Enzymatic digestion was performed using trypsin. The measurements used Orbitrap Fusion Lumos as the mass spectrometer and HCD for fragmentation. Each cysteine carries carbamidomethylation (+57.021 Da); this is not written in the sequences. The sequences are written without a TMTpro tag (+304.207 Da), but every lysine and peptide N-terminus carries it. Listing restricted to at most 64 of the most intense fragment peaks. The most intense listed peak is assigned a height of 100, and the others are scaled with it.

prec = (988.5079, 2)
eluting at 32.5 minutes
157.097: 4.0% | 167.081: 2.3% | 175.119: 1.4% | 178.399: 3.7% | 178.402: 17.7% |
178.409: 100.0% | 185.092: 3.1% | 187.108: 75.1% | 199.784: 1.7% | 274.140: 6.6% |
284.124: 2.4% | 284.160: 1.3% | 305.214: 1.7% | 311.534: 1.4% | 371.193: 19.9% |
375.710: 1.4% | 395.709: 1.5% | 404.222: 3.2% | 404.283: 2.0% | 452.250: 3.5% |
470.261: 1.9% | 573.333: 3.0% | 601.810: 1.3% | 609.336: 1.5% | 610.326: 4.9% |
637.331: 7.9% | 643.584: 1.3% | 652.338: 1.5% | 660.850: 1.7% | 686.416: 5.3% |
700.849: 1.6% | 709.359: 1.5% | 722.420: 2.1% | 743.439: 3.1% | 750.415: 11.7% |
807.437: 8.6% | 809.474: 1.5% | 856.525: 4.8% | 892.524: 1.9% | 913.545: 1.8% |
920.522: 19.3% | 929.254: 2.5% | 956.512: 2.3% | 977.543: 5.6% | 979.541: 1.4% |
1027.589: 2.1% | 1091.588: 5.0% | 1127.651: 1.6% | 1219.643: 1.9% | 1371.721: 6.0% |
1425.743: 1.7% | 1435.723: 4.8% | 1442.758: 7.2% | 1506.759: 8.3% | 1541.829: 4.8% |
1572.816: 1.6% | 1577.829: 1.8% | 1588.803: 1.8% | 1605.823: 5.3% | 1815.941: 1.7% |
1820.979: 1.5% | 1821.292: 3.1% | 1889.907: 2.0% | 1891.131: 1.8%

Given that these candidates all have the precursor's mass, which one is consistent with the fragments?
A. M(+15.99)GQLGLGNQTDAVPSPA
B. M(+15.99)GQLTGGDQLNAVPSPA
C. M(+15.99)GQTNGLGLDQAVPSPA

Candidate A, M(+15.99)GQLGLGNQTDAVPSPA.

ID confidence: 0.99
Marked peaks:
157.10 int PS-CO
167.08 int PS-H2O
185.09 int PS
187.11 y2
274.14 y3
284.16 int VPS
305.21 intact tag
371.19 y4
452.25 b1
470.26 y5
573.33 b3-CH4SO
609.34 a3
637.33 b3
686.42 b4-CH4SO
722.42 a4
743.44 b5-CH4SO
750.42 b4
807.44 b5
856.53 b6-CH4SO
892.52 a6
913.55 b7-CH4SO
920.52 b6
956.51 parent-CH4SO++
977.54 b7
1027.59 b8-CH4SO
1091.59 b8
1219.64 b9
1371.72 b11-CH4SO
1435.72 b11
1442.76 b12-CH4SO
1506.76 b12
1541.83 b13-CH4SO
1577.83 a13
1588.80 b13-NH3
1605.82 b13